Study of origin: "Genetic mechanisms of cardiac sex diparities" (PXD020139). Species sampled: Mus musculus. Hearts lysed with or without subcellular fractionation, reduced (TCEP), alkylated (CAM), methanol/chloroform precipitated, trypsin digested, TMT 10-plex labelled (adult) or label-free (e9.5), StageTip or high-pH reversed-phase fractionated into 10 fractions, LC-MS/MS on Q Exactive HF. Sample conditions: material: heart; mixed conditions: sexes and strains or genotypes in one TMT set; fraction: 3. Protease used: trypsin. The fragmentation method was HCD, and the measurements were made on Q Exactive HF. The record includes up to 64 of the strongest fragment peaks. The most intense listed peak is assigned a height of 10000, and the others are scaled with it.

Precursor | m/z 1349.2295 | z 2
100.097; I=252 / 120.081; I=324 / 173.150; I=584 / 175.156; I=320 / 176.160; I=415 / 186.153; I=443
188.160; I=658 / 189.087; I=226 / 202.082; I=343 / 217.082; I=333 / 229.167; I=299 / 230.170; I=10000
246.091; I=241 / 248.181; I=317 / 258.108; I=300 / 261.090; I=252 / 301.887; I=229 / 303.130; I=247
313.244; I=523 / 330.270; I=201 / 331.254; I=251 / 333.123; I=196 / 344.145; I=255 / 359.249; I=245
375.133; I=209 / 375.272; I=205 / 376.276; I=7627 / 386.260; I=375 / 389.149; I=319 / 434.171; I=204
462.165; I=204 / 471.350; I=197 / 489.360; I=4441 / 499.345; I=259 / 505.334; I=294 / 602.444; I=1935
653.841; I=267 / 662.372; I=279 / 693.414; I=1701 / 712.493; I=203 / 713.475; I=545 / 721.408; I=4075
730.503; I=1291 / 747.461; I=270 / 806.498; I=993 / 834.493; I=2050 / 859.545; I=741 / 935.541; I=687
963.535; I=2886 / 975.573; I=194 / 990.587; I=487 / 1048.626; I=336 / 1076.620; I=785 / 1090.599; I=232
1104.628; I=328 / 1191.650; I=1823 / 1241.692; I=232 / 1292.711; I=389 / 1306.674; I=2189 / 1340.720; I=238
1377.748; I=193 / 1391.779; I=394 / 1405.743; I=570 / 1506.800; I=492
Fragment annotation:
y1 376.276
y2 489.360
y3 602.444
y4 730.503
y5 859.545
y6 990.587
y7 1104.628
y9 1292.711
y10 1391.779
b2 217.082
b4 721.408
b5 834.493
b6 963.535
b7 1076.620
b8 1191.650
b9 1306.674
b9²⁺ 653.841
b10 1405.743
b11 1506.800
y1-NH3 359.249
y2-H2O 471.350
y4-H2O 712.493
y4-NH3 713.475
a2 189.087
a4 693.414
a5 806.498
a6 935.541
a7 1048.626
a10 1377.748
parent-NH3²⁺ 1340.720
SN internal 202.082
NM internal 246.091
EQ internal 258.108
ME internal 261.090
TSN internal 303.130
SNM internal 333.123
LDD internal 344.145
NME internal 375.133
MEQ internal 389.149
TSNM internal 434.171
SNME internal 462.165
FK(+229.16) internal 505.334
EFK(+229.16)L internal 747.461
F immonium 120.081
whole tag 230.170
Potential peptides:
#1 SEFK(+229.16)LELDDVTSNMEQIIK(+229.16): 99%
Modified residues: a TMT 6/10/11-plex tag on K4 and a TMT 6/10/11-plex tag on K19 | Monoisotopic mass: 2696.4348 Da | Measured neutral mass: 2696.444 Da